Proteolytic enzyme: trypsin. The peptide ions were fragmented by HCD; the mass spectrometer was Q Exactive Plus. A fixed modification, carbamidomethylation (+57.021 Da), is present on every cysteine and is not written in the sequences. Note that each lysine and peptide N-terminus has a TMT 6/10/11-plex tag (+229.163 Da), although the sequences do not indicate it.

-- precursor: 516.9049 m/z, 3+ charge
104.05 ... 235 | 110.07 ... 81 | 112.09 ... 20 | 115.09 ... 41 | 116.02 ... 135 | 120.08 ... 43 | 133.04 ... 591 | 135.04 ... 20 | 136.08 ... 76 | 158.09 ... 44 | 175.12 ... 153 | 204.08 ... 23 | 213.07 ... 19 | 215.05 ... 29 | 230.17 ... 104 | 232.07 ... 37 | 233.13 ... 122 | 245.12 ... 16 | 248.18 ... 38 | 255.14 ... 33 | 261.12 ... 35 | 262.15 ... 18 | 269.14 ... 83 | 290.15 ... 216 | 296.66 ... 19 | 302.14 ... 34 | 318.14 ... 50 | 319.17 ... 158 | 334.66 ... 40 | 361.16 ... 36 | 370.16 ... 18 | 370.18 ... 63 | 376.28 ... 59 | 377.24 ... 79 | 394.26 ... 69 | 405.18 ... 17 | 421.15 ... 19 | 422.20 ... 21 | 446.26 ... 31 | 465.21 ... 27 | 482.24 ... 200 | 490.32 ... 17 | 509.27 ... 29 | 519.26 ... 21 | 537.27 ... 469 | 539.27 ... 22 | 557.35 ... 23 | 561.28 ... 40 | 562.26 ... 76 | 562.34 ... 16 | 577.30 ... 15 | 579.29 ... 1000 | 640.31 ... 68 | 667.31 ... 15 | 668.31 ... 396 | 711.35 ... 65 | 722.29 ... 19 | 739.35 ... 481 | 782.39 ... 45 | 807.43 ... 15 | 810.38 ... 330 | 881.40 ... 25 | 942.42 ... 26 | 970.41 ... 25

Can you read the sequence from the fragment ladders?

Precursor (3+) at m/z 516.9049: neutral mass 1547.693 Da.

y series from the C-terminal end, starting value H2O + H+ (19.018):
y1 175.12: +156.10 = R
y2 262.15: +87.03 = S
y3 319.17: +57.02 = G
y4 482.24: +163.07 = Y
y5 579.29: +97.05 = P
y? 881.40: +302.11 = a gap (residues unknown)
Subtract the last y ion from the whole peptide (MH+): 667.30 = a gap (residues unknown)

b series, N-terminal residue first, counted from a proton (1.007):
b1 377.24: +376.23 = F with the terminal +229.16
b2 537.27: +160.03 = C(+57.02)
b3 668.31: +131.04 = M
b4 739.35: +71.04 = A
b5 810.38: +71.03 = A
b6 970.41: +160.03 = C(+57.02)

The peptide in the match is FCMAACPYGSR, at 1547.689 Da by calculation.

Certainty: 0.99
Fragment matches:
m/z 104.05: M immonium
m/z 112.09: R-NH3 immonium
m/z 120.08: F immonium
m/z 133.04: C(cam) immonium
m/z 136.08: Y immonium
m/z 158.09: y1-NH3
m/z 175.12: y1
m/z 204.08: AC-CO internal
m/z 230.17: whole tag
m/z 232.07: AC internal
m/z 233.13: PY-CO internal
m/z 245.12: y2-NH3
m/z 261.12: PY internal
m/z 262.15: y2
m/z 290.15: y5²⁺
m/z 302.14: y3-NH3
m/z 318.14: PYG internal
m/z 319.17: y3
m/z 361.16: y6-H2O²⁺
m/z 370.16: y6²⁺
m/z 377.24: b1
m/z 405.18: PYGS internal
m/z 421.15: CPY internal
m/z 465.21: y4-NH3
m/z 482.24: y4
m/z 509.27: a2
m/z 519.26: b2-H2O
m/z 537.27: b2
m/z 561.28: y5-H2O
m/z 562.26: y5-NH3
m/z 579.29: y5
m/z 640.31: a3
m/z 668.31: b3
m/z 711.35: a4
m/z 722.29: y6-NH3
m/z 739.35: b4
m/z 782.39: a5
m/z 810.38: b5
m/z 881.40: y8
m/z 942.42: a6
m/z 970.41: b6